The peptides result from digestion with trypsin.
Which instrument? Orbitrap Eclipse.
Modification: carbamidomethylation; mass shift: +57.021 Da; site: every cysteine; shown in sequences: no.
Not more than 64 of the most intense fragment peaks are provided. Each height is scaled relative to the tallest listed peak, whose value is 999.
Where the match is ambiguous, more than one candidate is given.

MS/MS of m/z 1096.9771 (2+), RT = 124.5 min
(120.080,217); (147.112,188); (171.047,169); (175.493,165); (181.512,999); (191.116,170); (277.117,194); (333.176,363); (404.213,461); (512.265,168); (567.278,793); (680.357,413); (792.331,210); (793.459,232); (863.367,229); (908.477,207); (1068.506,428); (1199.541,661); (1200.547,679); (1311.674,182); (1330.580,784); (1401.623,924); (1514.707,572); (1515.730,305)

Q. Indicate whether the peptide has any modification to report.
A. Negative.

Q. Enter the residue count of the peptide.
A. Peptide length = 20 residues.

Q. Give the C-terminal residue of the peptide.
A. Lysine (K)

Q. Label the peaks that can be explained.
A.
y1 +K	147.112
y3 +GE	333.176
y4 +A	404.213
y5 +Y	567.278
y6 +I	680.357
y7 +I	793.459
y8 +D	908.477
y9 +C	1068.506
y10 +M	1199.541
y11 +M	1330.580
y12 +A	1401.623
y13 +L	1514.707
b8	792.331
b9 +A	863.367
a2	191.116
Imm-F	120.080
y10 iso1	1200.547

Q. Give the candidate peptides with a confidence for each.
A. AFGGGCELAMMCDIIYAGEK
Confidence in the match: almost certain, 99%
Also possible: none close

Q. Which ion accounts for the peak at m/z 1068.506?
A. Peak m/z 1068.506 -> y9: the last 9 residues (CDIIYAGEK), charge 1+.

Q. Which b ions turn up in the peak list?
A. b8 and b9.

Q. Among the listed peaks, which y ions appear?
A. y1, y3, y4, y5, y6, y7, y8, y9, y10, y11, y12 and y13.

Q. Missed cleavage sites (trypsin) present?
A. No missed sites.